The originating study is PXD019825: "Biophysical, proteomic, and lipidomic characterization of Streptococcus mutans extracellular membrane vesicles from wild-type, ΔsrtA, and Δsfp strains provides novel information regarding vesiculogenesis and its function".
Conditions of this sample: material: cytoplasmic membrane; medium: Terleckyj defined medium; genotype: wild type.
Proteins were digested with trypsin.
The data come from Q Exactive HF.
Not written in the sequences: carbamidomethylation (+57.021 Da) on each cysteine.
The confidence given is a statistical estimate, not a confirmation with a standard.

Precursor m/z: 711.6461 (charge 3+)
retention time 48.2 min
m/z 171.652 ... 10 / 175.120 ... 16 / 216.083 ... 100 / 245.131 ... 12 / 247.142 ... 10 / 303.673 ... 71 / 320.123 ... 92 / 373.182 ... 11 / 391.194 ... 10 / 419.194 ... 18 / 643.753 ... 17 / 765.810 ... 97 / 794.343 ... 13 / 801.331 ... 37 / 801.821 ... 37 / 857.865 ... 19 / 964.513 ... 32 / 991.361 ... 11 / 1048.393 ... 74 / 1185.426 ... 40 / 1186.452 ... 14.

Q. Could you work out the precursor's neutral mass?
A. In daltons, 2131.916, from (m/z − 1.00728) × 3.

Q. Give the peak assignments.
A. 175.120 -> y1 +R, 991.361 -> y8, 1048.393 -> y9 +G, 1185.426 -> y10 +H, 643.753 -> y11²⁺ +T, 765.810 -> y13²⁺ +PF, 801.331 -> y14²⁺ +A, 857.865 -> y15²⁺ +I, 320.123 -> b3 +GDF, 419.194 -> b4 +V

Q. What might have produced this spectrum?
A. GDFVIAPFTHGCGHCAACR - confident

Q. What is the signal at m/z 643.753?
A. m/z 643.753 is y11²⁺: the last 11 residues (THGCGHCAACR), charge 2+.

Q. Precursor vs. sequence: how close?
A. Theoretical m/z 711.6452; mass error +1.2 ppm.

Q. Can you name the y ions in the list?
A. y1, y8, y9, y10, y11, y13, y14 and y15.

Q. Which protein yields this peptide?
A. Zinc-dependent alcohol dehydrogenase family protein (IGS65_009140, A0AAX1K303), residues 79 to 97.